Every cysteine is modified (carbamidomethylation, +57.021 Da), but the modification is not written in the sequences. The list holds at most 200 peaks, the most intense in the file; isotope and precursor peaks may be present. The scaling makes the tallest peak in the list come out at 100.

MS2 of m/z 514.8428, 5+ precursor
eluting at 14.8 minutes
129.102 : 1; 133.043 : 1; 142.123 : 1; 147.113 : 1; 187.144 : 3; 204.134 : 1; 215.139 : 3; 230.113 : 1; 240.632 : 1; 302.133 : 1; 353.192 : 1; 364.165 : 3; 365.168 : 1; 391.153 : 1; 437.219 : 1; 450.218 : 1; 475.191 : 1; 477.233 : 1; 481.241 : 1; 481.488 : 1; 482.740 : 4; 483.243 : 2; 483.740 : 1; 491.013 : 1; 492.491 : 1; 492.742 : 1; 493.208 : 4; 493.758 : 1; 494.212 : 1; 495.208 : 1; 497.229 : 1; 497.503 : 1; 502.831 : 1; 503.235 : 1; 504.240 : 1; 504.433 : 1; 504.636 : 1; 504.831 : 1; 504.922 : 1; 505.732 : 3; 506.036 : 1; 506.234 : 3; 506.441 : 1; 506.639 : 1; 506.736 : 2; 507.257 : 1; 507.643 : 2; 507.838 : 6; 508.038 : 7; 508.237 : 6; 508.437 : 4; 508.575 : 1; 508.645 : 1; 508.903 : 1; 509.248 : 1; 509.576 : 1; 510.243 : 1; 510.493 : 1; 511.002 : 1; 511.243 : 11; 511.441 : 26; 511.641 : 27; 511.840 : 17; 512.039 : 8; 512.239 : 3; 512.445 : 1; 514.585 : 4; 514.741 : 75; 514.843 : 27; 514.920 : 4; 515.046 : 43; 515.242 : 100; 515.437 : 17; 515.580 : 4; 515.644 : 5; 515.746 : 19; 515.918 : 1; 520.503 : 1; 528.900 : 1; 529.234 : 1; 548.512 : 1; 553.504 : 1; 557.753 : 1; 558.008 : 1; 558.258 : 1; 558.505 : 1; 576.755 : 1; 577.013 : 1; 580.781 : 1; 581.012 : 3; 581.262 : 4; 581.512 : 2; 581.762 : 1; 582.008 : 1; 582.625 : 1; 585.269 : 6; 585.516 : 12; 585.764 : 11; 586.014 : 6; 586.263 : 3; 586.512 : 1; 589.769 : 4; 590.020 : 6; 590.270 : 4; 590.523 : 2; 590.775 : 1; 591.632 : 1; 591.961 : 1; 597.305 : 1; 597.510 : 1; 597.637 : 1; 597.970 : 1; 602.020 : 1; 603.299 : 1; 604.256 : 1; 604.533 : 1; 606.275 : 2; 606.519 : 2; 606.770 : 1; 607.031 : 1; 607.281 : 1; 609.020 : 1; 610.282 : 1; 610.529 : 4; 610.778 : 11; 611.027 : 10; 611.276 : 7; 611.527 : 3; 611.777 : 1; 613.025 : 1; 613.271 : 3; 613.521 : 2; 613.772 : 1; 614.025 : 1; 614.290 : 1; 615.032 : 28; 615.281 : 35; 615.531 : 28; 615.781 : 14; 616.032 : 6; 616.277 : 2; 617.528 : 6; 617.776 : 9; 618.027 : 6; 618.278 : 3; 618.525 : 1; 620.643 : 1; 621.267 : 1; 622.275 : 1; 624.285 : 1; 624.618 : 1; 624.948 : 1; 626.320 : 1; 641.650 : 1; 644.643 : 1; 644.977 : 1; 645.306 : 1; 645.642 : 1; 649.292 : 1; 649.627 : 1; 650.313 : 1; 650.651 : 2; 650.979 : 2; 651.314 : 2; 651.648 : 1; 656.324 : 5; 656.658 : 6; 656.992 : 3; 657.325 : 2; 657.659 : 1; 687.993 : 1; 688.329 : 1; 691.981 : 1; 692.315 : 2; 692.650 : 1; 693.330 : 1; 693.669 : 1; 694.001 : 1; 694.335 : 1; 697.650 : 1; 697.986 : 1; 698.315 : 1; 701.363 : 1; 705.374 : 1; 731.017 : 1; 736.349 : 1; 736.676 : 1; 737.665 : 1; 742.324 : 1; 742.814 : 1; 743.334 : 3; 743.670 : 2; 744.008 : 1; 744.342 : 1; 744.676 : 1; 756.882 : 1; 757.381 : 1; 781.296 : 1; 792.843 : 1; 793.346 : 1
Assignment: LTQHQQIHTGEKPYQCQECGK
Assignment confidence: near certain, 99%
Next best: none close
Chemical formula: C107H168N34O36S2
Monoisotopic mass: 2569.1802 Da
Error: -1.0 ppm
Intensity explained: 38%
Cleavages seen: 13 of 20
Observed mass: 2569.178 Da
Fragment ions: 129.102 y1-18; 133.043 imm. C(cam); 147.113 y1; 187.144 a2; 204.134 y2; 215.139 b2; 240.632 b4(2+); 302.133 y5-18(2+); 364.165 y3; 365.168 y3 M+1; 391.153 y6(2+); 493.208 y4; 493.758 b8(2+); 494.212 y4 M+1; 511.243 prec-18(5+); 511.441 prec-17(5+); 511.641 prec-17(5+) M+1; 511.840 prec-17(5+) M+2; 512.039 prec-17(5+) M+3; 514.843 prec(5+); 515.046 prec(5+) M+1; 515.242 prec(5+) M+2; 528.900 y13(3+); 529.234 y13(3+) M+1; 597.305 b15(3+); 597.637 b15(3+) M+1; 597.970 b15(3+) M+2; 621.267 y5; 622.275 y5 M+1; 649.292 y10(2+); 650.651 b16(3+); 693.330 b17(3+); 693.669 b17(3+) M+1; 694.001 b17(3+) M+2; 694.335 b17(3+) M+3; 697.650 y17(3+); 697.986 y17(3+) M+1; 698.315 y17(3+) M+2; 701.363 b12(2+); 736.349 b18(3+); 742.324 y12(2+); 743.334 y18(3+); 743.670 y18(3+) M+1; 744.008 y18(3+) M+2; 744.342 y18(3+) M+3; 781.296 y6; 792.843 y13(2+); 793.346 y13(2+) M+1

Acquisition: Sample conditions: run type: standard. How were the ions fragmented? By HCD. Source: synthetic peptides.